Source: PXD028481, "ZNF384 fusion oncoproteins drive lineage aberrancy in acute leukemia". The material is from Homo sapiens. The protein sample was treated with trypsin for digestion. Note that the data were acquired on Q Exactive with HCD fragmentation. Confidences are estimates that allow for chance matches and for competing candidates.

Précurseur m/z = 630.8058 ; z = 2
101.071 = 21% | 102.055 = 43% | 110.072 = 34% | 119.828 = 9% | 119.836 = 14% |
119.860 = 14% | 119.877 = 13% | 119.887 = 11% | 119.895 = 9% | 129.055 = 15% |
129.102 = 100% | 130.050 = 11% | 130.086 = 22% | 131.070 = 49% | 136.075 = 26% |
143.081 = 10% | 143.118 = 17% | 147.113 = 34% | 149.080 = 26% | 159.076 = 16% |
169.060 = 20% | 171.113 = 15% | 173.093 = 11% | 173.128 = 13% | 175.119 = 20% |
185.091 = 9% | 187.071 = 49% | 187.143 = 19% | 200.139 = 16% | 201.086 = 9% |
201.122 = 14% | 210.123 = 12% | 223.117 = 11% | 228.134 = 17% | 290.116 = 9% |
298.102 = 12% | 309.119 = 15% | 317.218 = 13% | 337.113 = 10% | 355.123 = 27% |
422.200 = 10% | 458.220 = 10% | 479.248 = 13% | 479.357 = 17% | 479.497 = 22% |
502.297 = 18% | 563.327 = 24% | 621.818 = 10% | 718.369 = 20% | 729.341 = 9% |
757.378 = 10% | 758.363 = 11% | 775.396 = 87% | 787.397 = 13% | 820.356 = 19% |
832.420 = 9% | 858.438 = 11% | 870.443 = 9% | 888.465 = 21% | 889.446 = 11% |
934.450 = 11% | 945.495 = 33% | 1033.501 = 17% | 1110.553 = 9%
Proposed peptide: EGEGLGSEGQGIK
Certainty: secure
PTMs: none; Matched intensity: 46%; Bond coverage: 8 of 12; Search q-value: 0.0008; Source protein: SURP and G-patch domain-containing protein 1 (SUGP1, Q8IWZ8); Protein's organism: Homo sapiens; Neutral mass: 1259.597 Da; Residues whose order the peaks leave open: E1-G2, S7-E8, G9-Q10, G11-I12
Matched peaks: [(101.071, "imm(Q)"), (102.055, "a_1+"), (129.102, "y_1-H2O+"), (130.086, "y_1-NH3+"), (147.113, "y_1+"), (159.076, "a_2+"), (169.060, "b_2-H2O+"), (187.071, "b_2+"), (228.134, "internal-GLG"), (298.102, "b_3-H2O+"), (317.218, "y_3+"), (355.123, "b_4-H2O+"), (502.297, "y_5+"), (718.369, "y_7+"), (757.378, "y_8-H2O+"), (758.363, "y_8-NH3+"), (775.396, "y_8+"), (888.465, "y_9+"), (945.495, "y_10+")]